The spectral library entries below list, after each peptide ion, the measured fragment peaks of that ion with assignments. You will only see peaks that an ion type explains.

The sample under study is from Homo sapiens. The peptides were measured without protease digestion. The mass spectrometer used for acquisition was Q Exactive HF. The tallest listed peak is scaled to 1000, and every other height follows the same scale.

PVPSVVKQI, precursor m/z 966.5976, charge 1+
70.0657: 59 [P immonium]
72.0811: 156 [V immonium]
84.0445: 32 [Q-17 immonium]
84.0811: 61 [K-17 immonium]
86.0966: 253 [L/I immonium]
101.0711: 65 [Q immonium]
199.1437: 11 [int VV]
242.1489: 147 [y(2)-18]
257.1597: 147 [int KQ]
260.1591: 10 [y(2)]
353.2166: 73 [a(4)]
381.2121: 925 [b(4)]
388.2544: 330 [y(3)]
452.2857: 526 [a(5)]
470.2958: 28 [y(4)-17]
480.2805: 1000 [b(5)]
487.3226: 195 [y(4)]
551.3533: 44 [a(6)]
579.3486: 274 [b(6)]
586.3931: 13 [y(5)]
949.5707: 19 [precursor-17]
Conf.: high, 98%

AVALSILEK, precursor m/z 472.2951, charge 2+
72.0813: 687 [V immonium]
84.0447: 39 [E-18 immonium]
84.0812: 113 [K-17 immonium]
86.0968: 642 [L/I immonium]
102.0551: 24 [E immonium]
129.1022: 253 [y(1)-18]
130.0860: 49 [y(1)-17]
143.1177: 1000 [a(2)]
147.1126: 130 [y(1)]
157.1333: 102 [int AL-28]
171.1126: 408 [b(2)]
173.1282: 63 [int LS-28]
185.1280: 56 [int AL]
201.1229: 76 [int LS]
227.1746: 19 [int IL]
242.1494: 96 [b(3)]
254.1492: 63 [int ALS-18]
258.1436: 70 [y(2)-18]
272.1602: 103 [int ALS]
276.1547: 84 [y(2)]
296.1974: 43 [int LSI-18]
314.2065: 76 [int LSI]
385.2431: 55 [int ALSI]
389.2383: 148 [y(3)]
502.3220: 23 [y(4)]
589.3544: 109 [y(5)]
702.4391: 63 [y(6)]
773.4753: 244 [y(7)]
Conf.: high, 99%

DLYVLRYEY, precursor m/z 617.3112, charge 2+
86.0968: 177 [L/I immonium]
88.0396: 29 [a(1)]
112.0873: 20 [R-17 immonium]
136.0756: 1000 [Y immonium]
182.0812: 127 [y(1)]
201.1232: 887 [a(2)]
229.1180: 249 [b(2)]
235.1439: 155 [int YV-28]
263.1387: 60 [int YV]
270.1936: 33 [int LR]
293.1131: 88 [y(2)-18]
369.2599: 24 [int VLR]
392.1801: 105 [b(3)]
532.3204: 35 [int YVLR]
562.2952: 40 [int LRYE]
613.2598: 48 [y(4)-17]
630.2874: 76 [y(4)]
743.3708: 374 [y(5)]
760.4308: 31 [b(6)]
824.4229: 51 [y(6)-18]
842.4391: 372 [y(6)]
1005.5032: 292 [y(7)]
1024.5448: 31 [a(8)]
1034.5361: 16 [b(8)-18]
1052.5319: 25 [b(8)]
Conf.: high, 99%